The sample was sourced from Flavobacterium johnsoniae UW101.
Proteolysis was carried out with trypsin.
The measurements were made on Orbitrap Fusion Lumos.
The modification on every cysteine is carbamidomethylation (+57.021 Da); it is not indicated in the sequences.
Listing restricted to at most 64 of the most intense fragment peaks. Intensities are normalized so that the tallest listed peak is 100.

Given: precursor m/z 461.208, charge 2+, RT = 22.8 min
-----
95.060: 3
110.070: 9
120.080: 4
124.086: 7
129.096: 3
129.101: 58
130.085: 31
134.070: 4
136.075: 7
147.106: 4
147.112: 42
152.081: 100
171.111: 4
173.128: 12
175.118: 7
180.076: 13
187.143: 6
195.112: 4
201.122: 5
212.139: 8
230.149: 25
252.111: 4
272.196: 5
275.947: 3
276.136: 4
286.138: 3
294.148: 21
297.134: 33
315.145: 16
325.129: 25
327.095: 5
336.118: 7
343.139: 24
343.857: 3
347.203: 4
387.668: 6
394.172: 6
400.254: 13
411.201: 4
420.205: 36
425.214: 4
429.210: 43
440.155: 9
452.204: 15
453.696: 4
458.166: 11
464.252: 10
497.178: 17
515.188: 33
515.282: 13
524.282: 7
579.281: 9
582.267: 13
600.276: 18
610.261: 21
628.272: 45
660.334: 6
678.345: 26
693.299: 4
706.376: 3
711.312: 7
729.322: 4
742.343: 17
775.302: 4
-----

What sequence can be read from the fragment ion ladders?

The precursor has m/z 461.208 and charge 2+, which gives a neutral mass of 920.401 Da.

The y series goes from the C-terminus, and its starting value is water plus a proton (19.018):
y1 147.112: +128.094 = K
y2 294.148: +147.036 = M(+15.99)
y4 464.252: +170.104 = a gap that could be A + V, or G + L/I
y5 579.281: +115.029 = D
y6 742.343: +163.062 = Y
Subtracting the last y ion from MH+: 179.07 = H with the terminal +42.01

We read the b series from the N-terminus, starting from a proton (1.007):
b1 180.076: +179.069 = H with the terminal +42.01
b2 343.139: +163.063 = Y
b3 458.166: +115.027 = D
b4 515.188: +57.022 = G
b5 628.272: +113.084 = L/I
b6 775.302: +147.030 = M(+15.99)
From the end of the b ladder to the whole peptide (MH+, less water): 128.10 = K

We match the spectrum to [Acetyl]-HYDGLM[Oxidation]K, calculated mass 920.406 Da. The steps do not tell L from I, so the letters chosen there are not shown by the ladders.

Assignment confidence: 90%
Assigned peaks:
immonium H	110.07
y1-H2O	129.10
y1-NH3	130.09
immonium Y	136.08
y1	147.11
a1	152.08
internal GL	171.11
b1	180.08
y2-CH4SO	230.15
y2-H2O	276.14
internal DGL	286.14
y2	294.15
a2	315.15
b2-H2O	325.13
internal YDG	336.12
b2	343.14
y4-CH4SO	400.25
precursor-CH4SO(2+)	429.21
b3-H2O	440.16
precursor-H2O(2+)	452.20
b3	458.17
y4	464.25
b4-H2O	497.18
b4	515.19
y5-CH4SO	515.28
y5	579.28
a5	600.28
b5-H2O	610.26
b5	628.27
y6-CH4SO	678.35
b6-CH4SO	711.31
y6	742.34
b6	775.30